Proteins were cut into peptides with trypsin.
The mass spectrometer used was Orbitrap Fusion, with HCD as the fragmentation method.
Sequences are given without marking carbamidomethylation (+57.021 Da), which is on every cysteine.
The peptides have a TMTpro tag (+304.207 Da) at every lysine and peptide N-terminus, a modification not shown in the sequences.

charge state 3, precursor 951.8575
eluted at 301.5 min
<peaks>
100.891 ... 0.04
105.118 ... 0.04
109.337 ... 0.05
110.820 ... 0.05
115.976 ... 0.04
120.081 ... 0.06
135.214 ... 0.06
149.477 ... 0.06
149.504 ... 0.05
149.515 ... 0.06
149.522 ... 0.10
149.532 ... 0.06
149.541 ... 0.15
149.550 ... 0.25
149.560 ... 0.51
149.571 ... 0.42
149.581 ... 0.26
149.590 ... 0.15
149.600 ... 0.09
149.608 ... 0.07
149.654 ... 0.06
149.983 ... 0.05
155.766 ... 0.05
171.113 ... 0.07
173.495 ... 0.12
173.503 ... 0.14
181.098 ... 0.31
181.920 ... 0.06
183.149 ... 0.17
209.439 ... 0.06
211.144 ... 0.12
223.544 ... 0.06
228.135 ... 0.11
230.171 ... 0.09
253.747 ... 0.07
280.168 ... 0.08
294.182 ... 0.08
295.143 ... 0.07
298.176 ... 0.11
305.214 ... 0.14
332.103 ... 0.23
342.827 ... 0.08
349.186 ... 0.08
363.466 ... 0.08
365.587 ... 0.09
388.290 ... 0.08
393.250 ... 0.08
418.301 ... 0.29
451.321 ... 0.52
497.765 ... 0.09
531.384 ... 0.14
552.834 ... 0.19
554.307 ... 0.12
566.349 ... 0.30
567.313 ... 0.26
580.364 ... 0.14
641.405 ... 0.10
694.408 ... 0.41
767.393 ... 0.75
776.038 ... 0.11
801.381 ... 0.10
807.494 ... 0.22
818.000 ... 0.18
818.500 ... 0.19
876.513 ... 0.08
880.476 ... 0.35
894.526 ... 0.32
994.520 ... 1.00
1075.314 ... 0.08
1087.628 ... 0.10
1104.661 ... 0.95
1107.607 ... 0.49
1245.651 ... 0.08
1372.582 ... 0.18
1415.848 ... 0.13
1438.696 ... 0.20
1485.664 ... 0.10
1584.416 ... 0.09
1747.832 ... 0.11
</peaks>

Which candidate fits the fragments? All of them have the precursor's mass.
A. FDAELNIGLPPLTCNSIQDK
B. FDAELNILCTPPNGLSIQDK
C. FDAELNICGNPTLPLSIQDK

It is C, FDAELNICGNPTLPLSIQDK.

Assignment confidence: high, 90%
Marked peaks:
m/z 451.321: y(1)
m/z 566.349: y(2)
m/z 694.408: y(3)
m/z 807.494: y(4)
m/z 894.526: y(5)
m/z 1104.661: y(7)
m/z 552.834: y(7)++
m/z 1415.848: y(10)
m/z 567.313: b(2)
m/z 767.393: b(4)
m/z 880.476: b(5)
m/z 994.520: b(6)
m/z 1107.607: b(7)
m/z 1438.696: b(10)
m/z 876.513: y(5)-H2O
m/z 1087.628: y(7)-NH3
m/z 183.149: int LP-CO
m/z 211.144: int LP
m/z 228.135: int LN
m/z 280.168: int PLS-H2O
m/z 298.176: int PLS
m/z 332.103: int CGN
m/z 120.081: imm F
m/z 305.214: whole tag